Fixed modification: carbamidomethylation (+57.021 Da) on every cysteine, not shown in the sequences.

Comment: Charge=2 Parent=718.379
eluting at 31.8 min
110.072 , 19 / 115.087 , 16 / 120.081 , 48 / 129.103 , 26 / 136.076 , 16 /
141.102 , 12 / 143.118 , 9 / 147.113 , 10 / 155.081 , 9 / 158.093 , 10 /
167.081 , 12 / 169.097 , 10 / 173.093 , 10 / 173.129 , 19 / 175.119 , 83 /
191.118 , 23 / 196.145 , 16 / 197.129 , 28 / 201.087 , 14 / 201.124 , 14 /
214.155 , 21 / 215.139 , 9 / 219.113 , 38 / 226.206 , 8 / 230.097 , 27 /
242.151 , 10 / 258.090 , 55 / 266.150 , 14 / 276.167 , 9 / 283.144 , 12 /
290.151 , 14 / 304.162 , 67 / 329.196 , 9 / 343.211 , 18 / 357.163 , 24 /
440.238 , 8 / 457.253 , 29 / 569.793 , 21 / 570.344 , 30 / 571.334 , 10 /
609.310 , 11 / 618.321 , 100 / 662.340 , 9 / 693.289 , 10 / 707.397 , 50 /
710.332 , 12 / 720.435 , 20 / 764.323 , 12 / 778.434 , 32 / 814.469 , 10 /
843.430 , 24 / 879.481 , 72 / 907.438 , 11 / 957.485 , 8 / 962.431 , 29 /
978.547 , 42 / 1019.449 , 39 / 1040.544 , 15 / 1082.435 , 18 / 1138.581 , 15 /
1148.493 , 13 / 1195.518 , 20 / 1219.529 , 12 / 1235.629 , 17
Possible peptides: {"LSPCVTAHLNPAR": "99%"}
Chemical formula: C61H102N20O18S | Calculated mass: 1434.7402 Da | Explained intensity: 49% | Cleavages seen: 9 of 12 | Residues the ladder does not order: L1-S2, H8-L9, P11-A12
Peak annotations:
110.07	imm(H)
141.10	int(PA-CO)
155.08	int(TA-H2O)
158.09	y1-NH3
169.10	int(PA)
173.09	int(TA)
173.13	a2
175.12	y1
201.12	b2
230.10	int(PC-CO)
258.09	int(PC)
343.21	y3
357.16	int(PCV)
457.25	y4
569.79	y10^2+
609.31	y11-H2O^2+
618.32	y11^2+
707.40	y6
778.43	y7
879.48	y8
978.55	y9
1138.58	y10
1235.63	y11
Probably mixed in: FAAEGPTAEEMER (2+), giving b2 219.11, b3 290.15, y2 304.16, y5 693.29, y6 764.32, y8 962.43, y9 1019.45, y10 1148.49, y11 1219.53

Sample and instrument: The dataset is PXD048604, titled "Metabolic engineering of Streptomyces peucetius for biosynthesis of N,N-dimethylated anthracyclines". The sample derives from Streptomyces peucetius subsp. caesius. Digestion of the proteins employed trypsin. The fragmentation method was HCD, and the measurements were made on Q Exactive HF.